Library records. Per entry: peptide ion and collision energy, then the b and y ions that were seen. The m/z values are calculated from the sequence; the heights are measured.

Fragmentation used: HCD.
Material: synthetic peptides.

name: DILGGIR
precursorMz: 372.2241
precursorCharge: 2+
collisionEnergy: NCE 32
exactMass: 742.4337
m/e, Abund, assignment
515.330, 1000, y5
402.246, 676, y4
229.118, 178, b2
175.119, 166, y1
345.224, 67, y3
288.203, 16, y2
258.169, 7, y5 2+
342.202, 5, b3
628.414, 2, y6
//

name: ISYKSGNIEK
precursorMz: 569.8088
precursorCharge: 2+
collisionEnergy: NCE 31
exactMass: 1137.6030
m/e, Abund, assignment
647.336, 1000, y6
513.267, 970, y9 2+
775.431, 555, y7
938.494, 448, y8
1025.526, 408, y9
469.751, 365, y8 2+
147.113, 290, y1
201.123, 237, b2
750.378, 190, b7
276.155, 187, y2
388.219, 176, y7 2+
560.304, 166, y5
863.462, 124, b8
992.505, 81, b9
492.282, 40, b4
389.239, 39, y3
579.314, 36, b5
503.282, 28, y4
375.693, 12, b7 2+
364.187, 8, b3
//

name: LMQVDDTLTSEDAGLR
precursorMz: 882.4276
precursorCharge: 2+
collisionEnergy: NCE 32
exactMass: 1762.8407
m/e, Abund, assignment
1292.596, 1000, y12
848.411, 894, y8
1391.665, 868, y13
1177.570, 590, y11
373.190, 548, b3
1062.543, 482, y10
416.262, 454, y4
961.495, 388, y9
747.363, 364, y7
175.119, 363, y1
245.132, 291, b2
//

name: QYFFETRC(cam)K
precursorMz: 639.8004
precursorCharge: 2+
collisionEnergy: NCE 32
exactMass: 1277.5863
m/e, Abund, assignment
987.472, 1000, y7
840.403, 827, y6
693.335, 583, y5
564.292, 528, y4
494.239, 247, y7 2+
292.129, 218, b2
566.748, 217, b8 2+
420.705, 216, y6 2+
439.198, 143, b3
1150.535, 120, y8
463.245, 89, y3
575.771, 87, y8 2+
307.143, 80, y2
147.113, 36, y1
1132.488, 27, b8
347.171, 17, y5 2+
972.457, 11, b7
586.266, 10, b4
//

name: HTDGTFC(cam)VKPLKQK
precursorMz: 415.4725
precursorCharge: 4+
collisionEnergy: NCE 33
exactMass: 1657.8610
m/e, Abund, assignment
613.403, 1000, y5
500.802, 621, y8 2+
512.210, 451, b5
411.162, 399, b4
239.114, 365, b2
741.498, 298, y6
147.113, 297, y1
574.336, 222, y9 2+
403.266, 212, y3
275.171, 211, y2
354.141, 162, b3
371.253, 119, y6 2+
840.567, 92, y7
307.205, 83, y5 2+
516.350, 81, y4
659.278, 68, b6
383.227, 59, y9 3+
420.787, 58, y7 2+
334.204, 52, y8 3+
462.240, 29, b12 3+
1000.597, 25, y8
761.408, 20, y13 2+
//

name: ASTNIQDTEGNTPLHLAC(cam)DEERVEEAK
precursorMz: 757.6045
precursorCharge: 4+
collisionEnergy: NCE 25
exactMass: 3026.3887
m/e, Abund, assignment
847.722, 1000, y22 3+
805.036, 750, y21 3+
487.251, 402, b5
885.417, 348, y23 3+
766.694, 325, y20 3+
218.150, 273, y2
599.293, 271, y15 3+
374.167, 264, b4
898.436, 222, y15 2+
689.997, 192, y18 3+
733.011, 177, y19 3+
923.431, 154, y24 3+
1034.492, 145, y18 2+
159.076, 115, b2
1207.050, 92, y21 2+
1099.013, 83, y19 2+
851.394, 80, b23 3+
793.367, 79, y13 2+
1149.537, 75, y20 2+
615.310, 67, b6
495.249, 66, y8 2+
668.296, 63, y11 2+
430.727, 60, y7 2+
147.113, 60, y1
724.838, 55, y12 2+
957.114, 53, y25 3+
948.960, 44, y16 2+
730.337, 41, b7
961.102, 36, b26 3+
529.247, 32, y13 3+
632.976, 31, y16 3+
937.423, 28, b25 3+
1005.981, 24, y17 2+
790.371, 23, b15 2+
849.909, 22, y14 2+
670.990, 20, y17 3+
960.427, 19, b9
1271.080, 19, y22 2+
632.777, 16, y10 2+
260.124, 15, b3
347.193, 13, y3
366.206, 13, y6 2+
//

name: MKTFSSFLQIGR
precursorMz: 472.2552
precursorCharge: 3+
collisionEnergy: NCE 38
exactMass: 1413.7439
m/e, Abund, assignment
473.283, 1000, y4
345.224, 722, y3
586.367, 530, y5
232.140, 393, y2
175.119, 280, y1
260.143, 96, b2
682.323, 81, b6
733.436, 73, y6
829.391, 65, b7
361.190, 43, b3
820.468, 37, y7
907.500, 35, y8
508.259, 32, b4
595.291, 24, b5
1054.568, 12, y9
293.687, 11, y5 2+
173.116, 9, y3 2+
942.475, 8, b8
1155.616, 8, y10
237.145, 4, y4 2+
//

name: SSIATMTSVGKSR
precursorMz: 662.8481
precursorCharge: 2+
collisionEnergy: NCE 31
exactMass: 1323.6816
m/e, Abund, assignment
966.504, 1000, y9
1037.541, 778, y10
734.416, 777, y7
865.456, 657, y8
519.274, 418, y10 2+
633.368, 375, y6
288.155, 369, b3
447.267, 264, y4
575.816, 224, y11 2+
483.755, 201, y9 2+
359.193, 196, b4
546.336, 130, y5
175.071, 101, b2
175.119, 101, y1
262.151, 94, y2
460.240, 86, b5
1150.625, 75, y11
619.332, 69, y12 2+
433.232, 65, y8 2+
390.246, 30, y3
367.711, 30, y7 2+
591.281, 18, b6
692.328, 11, b7
//

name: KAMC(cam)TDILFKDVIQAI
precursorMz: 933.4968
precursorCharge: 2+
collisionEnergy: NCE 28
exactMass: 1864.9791
m/e, Abund, assignment
832.431, 1000, b14 2+
867.950, 992, b15 2+
662.325, 907, b11 2+
1080.522, 827, b9
820.369, 813, b7
711.860, 685, b12 2+
331.198, 631, y3
768.402, 511, b13 2+
768.411, 511, y13 2+
707.285, 372, b6
1535.796, 258, b13
1535.814, 258, y13
1422.712, 241, b12
132.102, 240, y1
786.472, 239, y7
1046.625, 190, y9
1208.617, 176, b10
444.282, 140, y4
1323.644, 139, b11
491.210, 114, b4
200.139, 114, b2
1159.708, 96, y10
203.139, 73, y2
//

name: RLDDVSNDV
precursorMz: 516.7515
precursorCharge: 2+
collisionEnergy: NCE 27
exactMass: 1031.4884
m/e, Abund, assignment
599.315, 1000, b5
915.417, 683, b8
686.347, 476, b6
800.390, 473, b7
500.246, 455, b4
233.113, 295, y2
458.212, 199, b8 2+
118.086, 198, y1
385.219, 66, b3
434.188, 48, y4
347.156, 44, y3
343.677, 43, b6 2+
300.161, 42, b5 2+
//

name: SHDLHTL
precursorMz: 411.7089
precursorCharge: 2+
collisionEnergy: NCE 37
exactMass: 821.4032
m/e, Abund, assignment
340.125, 1000, b3
225.098, 913, b2
453.209, 326, b4
233.150, 295, y2
132.102, 197, y1
295.638, 179, b5 2+
370.208, 117, y3
346.162, 77, b6 2+
590.268, 58, b5
598.320, 41, y5
368.193, 31, y6 2+
483.293, 14, y4
//

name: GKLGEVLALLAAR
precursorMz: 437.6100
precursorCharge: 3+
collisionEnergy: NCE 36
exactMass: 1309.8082
m/e, Abund, assignment
430.277, 1000, y4
317.193, 719, y3
614.398, 546, y6
543.361, 535, y5
175.119, 374, y1
584.340, 300, b6
186.124, 144, b2
246.156, 142, y2
768.461, 134, b8
485.272, 116, b5
697.424, 111, b7
299.208, 63, b3
727.482, 58, y7
881.545, 31, b9
215.642, 23, y4 2+
356.229, 20, b4
292.674, 5, b6 2+
349.216, 4, b7 2+
272.184, 4, y5 2+
243.140, 4, b5 2+
//

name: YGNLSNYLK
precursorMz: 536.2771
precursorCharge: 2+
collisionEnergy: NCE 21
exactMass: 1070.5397
m/e, Abund, assignment
624.335, 1000, y5
335.135, 550, b3
851.462, 501, y7
221.092, 495, b2
908.484, 479, y8
737.419, 376, y6
448.219, 255, b4
147.113, 251, y1
426.235, 174, y7 2+
537.303, 168, y4
260.197, 125, y2
925.441, 66, b8
423.260, 58, y3
535.251, 45, b5
812.357, 29, b7
649.294, 17, b6
454.745, 15, y8 2+
369.213, 7, y6 2+
//

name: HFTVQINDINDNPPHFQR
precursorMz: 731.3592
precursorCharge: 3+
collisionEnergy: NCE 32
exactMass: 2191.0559
m/e, Abund, assignment
781.410, 1000, y6
391.209, 720, y6 2+
684.358, 662, y5
955.463, 524, b8
285.135, 462, b2
613.309, 409, b5
1124.523, 383, y9
895.453, 329, y7
726.393, 267, b6
450.246, 197, y3
587.305, 165, y4
485.251, 164, b4
1010.480, 148, y8
342.682, 136, y5 2+
1068.547, 123, b9
175.119, 121, y1
303.178, 109, y2
448.230, 105, y7 2+
478.235, 104, b8 2+
1411.660, 104, b12
386.182, 103, b3
840.436, 90, b7
294.156, 86, y4 2+
1297.617, 80, b11
307.158, 64, b5 2+
954.472, 63, y16 2+
1237.607, 46, y10
619.307, 43, y10 2+
854.414, 43, y14 2+
1352.634, 42, y11
505.744, 40, y8 2+
649.312, 38, b11 2+
562.765, 35, y9 2+
945.450, 19, b16 2+
1182.590, 19, b10
733.842, 18, y12 2+
363.700, 17, b6 2+
790.384, 15, y13 2+
706.334, 15, b12 2+
591.799, 15, b10 2+
//